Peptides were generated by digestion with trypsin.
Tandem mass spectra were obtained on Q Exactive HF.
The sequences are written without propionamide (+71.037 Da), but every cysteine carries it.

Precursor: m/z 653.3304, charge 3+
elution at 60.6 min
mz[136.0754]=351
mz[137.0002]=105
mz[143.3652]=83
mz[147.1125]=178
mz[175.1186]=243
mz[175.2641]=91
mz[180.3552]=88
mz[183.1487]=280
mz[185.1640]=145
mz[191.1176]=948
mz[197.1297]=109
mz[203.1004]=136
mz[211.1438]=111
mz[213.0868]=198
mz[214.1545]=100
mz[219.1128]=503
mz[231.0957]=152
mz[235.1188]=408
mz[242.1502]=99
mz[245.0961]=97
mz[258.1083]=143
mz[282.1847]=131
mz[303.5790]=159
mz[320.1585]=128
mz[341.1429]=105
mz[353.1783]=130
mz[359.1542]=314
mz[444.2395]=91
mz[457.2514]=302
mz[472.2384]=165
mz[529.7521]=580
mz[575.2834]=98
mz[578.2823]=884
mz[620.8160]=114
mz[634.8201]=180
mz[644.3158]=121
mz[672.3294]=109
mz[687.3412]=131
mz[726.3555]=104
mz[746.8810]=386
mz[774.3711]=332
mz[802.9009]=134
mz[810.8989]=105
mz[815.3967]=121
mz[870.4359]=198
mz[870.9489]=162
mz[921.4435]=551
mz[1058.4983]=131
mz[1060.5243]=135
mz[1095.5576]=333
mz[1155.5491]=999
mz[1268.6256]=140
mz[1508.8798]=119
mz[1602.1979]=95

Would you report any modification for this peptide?
No, none.

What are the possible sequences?
AFTEQILPHFSTEGPQR - secure, 99%

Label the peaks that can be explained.
175.1186 y1, 457.2514 y4, 687.3412 y6, 774.3711 y7, 921.4435 y8, 1058.4983 y9, 529.7521 y9(2+), 1155.5491 y10, 578.2823 y10(2+), 1268.6256 y11, 634.8201 y11(2+), 870.4359 y15(2+), 219.1128 b2, 320.1585 b3, 746.8810 y13-NH3(2+), 810.8989 y14-H2O(2+), 672.3294 b6-H2O, 191.1176 a2, 183.1487 int(LP-CO), 203.1004 int(TE-CO), 211.1438 int(LP), 213.0868 int(TE-H2O), 214.1545 int(QI-CO), 231.0957 int(TE), 235.1188 int(PH), 242.1502 int(QI), 258.1083 int(EQ), 341.1429 int(TEQ-H2O), 359.1542 int(TEQ), 472.2384 int(TEQI)